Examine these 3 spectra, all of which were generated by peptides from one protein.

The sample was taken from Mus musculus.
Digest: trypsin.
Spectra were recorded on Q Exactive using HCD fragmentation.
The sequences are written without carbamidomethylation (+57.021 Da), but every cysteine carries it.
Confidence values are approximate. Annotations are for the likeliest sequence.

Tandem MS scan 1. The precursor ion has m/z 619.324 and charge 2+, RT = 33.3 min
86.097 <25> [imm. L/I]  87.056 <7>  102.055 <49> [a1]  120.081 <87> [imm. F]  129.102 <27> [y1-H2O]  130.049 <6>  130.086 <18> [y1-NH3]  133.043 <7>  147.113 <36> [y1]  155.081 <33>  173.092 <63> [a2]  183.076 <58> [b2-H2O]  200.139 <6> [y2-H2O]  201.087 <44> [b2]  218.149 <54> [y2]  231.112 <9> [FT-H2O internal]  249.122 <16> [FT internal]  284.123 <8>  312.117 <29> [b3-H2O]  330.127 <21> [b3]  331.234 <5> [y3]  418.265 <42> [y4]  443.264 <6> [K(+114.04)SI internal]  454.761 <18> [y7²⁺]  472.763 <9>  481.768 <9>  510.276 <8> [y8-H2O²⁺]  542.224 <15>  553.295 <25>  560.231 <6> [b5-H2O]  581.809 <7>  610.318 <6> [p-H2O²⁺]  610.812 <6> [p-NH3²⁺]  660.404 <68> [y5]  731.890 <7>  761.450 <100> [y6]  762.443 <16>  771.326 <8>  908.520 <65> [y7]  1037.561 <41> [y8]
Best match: EAEFTK(+114.04)SIAK
Assignment confidence: almost certain
Other candidates: none found

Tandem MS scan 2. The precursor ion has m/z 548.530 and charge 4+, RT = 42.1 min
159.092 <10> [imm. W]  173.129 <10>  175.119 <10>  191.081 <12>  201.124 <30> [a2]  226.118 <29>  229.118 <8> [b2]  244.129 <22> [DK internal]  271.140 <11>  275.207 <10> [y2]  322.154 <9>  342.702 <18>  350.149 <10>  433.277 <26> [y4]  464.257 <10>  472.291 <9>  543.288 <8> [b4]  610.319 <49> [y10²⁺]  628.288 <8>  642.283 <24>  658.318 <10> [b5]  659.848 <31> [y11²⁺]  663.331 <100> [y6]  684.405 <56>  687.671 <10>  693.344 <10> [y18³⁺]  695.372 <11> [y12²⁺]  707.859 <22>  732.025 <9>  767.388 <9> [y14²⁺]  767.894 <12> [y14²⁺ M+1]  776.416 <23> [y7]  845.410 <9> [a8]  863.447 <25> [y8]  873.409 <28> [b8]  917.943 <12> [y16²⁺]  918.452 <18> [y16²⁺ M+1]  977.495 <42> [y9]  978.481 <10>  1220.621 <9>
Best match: IDKWDGSAVK(+114.04)NSLDDSAKK
Assignment confidence: almost certain
Other candidates: none found

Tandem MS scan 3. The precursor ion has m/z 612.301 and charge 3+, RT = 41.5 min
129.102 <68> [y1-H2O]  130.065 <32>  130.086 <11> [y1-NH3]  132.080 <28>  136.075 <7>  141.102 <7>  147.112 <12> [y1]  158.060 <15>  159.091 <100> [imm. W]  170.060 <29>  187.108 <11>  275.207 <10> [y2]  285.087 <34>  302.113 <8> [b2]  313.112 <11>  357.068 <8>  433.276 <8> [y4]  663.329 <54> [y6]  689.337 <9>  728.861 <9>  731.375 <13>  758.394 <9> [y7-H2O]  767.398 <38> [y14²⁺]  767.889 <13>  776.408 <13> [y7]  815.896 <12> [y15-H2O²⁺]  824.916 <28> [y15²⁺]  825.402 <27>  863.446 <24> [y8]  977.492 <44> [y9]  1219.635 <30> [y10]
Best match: WDGSAVK(+114.04)NSLDDSAKK
Assignment confidence: almost certain
Other candidates: none found

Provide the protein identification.
Signal peptidase complex subunit 2 (Spcs2, Q9CYN2).

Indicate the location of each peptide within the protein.
IDKWDGSAVKNSLDDSAKK (48-66), WDGSAVKNSLDDSAKK (51-66), EAEFTKSIAK (186-195).

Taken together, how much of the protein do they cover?
Coverage: 29 of 226 residues, 13%.